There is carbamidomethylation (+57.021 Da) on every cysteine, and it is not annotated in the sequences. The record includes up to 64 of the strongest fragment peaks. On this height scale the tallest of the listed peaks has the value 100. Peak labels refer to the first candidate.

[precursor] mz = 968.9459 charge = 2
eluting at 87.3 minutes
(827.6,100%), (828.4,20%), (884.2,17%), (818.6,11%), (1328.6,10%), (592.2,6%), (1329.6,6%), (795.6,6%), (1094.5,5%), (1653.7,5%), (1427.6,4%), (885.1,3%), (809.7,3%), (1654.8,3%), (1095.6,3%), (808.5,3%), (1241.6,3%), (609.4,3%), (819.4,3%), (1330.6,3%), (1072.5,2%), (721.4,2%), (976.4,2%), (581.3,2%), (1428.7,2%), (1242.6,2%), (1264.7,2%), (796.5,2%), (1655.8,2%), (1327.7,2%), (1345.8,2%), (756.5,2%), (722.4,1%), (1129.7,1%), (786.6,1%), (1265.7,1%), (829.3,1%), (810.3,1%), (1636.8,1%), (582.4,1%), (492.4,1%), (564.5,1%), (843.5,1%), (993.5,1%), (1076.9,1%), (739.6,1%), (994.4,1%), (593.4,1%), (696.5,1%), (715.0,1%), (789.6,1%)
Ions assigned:
581.3 a6
592.2 y5
593.4 y5 13C
609.4 b6
721.4 y6
722.4 y6 13C
808.5 y7
818.6 y15-H2O²⁺
827.6 y15²⁺
884.2 y16²⁺
976.4 y9-NH3
1072.5 b10
1094.5 y10
1095.6 y10 13C
1241.6 y11
1242.6 y11 13C
1327.7 b13-H2O
1328.6 y12
1329.6 y12 13C
1427.6 y13
1428.7 y13 13C
1653.7 y15
1654.8 y15 13C
Best hit: GLLPEVSM(ox)TQGSESDNEK, secure
Chemical formula: C78H129N21O34S; Calculated mass: 1935.8732 Da; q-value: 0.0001; Protein: Adventurous gliding motility protein U (B9G79_11430, A0A1Z3N9J3); Taxon: Bdellovibrio bacteriovorus; Neutral mass: 1935.877 Da

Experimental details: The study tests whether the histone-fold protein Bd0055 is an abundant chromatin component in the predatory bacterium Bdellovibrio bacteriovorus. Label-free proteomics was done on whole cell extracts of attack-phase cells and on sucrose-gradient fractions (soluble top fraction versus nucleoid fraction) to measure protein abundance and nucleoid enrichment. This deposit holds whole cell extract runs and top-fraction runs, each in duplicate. Sample conditions: organism: Bdellovibrio bacteriovorus; material: cells; extract: sucrose gradient top fraction (soluble cytosolic proteins); method: LTQ Orbitrap Velos, CID, 120 min stepped gradient. The protease used was trypsin. Fragmentation = CID. Fragments were measured at unit resolution, so match them within 0.5 m/z.